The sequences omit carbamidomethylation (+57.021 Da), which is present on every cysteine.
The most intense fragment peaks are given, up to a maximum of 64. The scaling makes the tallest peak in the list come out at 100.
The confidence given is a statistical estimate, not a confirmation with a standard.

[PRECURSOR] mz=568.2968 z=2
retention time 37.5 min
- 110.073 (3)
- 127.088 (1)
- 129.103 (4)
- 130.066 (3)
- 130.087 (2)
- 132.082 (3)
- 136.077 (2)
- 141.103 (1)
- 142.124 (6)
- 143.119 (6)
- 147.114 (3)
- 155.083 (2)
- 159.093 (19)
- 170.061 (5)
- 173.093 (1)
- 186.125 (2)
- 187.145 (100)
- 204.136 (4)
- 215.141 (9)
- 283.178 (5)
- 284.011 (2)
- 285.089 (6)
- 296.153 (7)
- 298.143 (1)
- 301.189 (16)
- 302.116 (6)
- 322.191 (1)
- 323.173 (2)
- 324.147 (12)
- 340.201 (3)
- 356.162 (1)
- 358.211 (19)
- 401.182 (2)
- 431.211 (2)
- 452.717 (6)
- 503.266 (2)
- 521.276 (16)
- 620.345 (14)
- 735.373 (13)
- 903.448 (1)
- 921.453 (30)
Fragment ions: 127.088 -> int. GP-CO, 129.103 -> y1-H2O, 130.087 -> y1-NH3, 136.077 -> immonium Y, 147.114 -> y1, 155.083 -> int. GP, 159.093 -> immonium W, 186.125 -> y2-H2O, 187.145 -> a2, 204.136 -> y2, 215.141 -> b2, 283.178 -> y3-H2O, 301.189 -> y3, 302.116 -> int. WD, 340.201 -> y4-H2O, 358.211 -> y4, 401.182 -> int. WDV, 452.717 -> y8-NH3^2, 521.276 -> y5, 620.345 -> y6, 735.373 -> y7, 903.448 -> y8-H2O, 921.453 -> y8
Ranked matches:
* TIWDVYGPGK [0.99]
PTMs: none | Molecular formula: C54H78N12O15 | Error: +7.1 ppm | Intensity explained: 81% | From protein: Phosphatidylinositol 3-kinase catalytic subunit type 3 (PIK3C3, Q8NEB9) | Protein positions: 109-118 | Protein's organism: Homo sapiens | Measured neutral mass: 1134.579 Da | Order not fixed by the main ion series: T1-I2

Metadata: The sample originates from Homo sapiens. Dissociation method: HCD.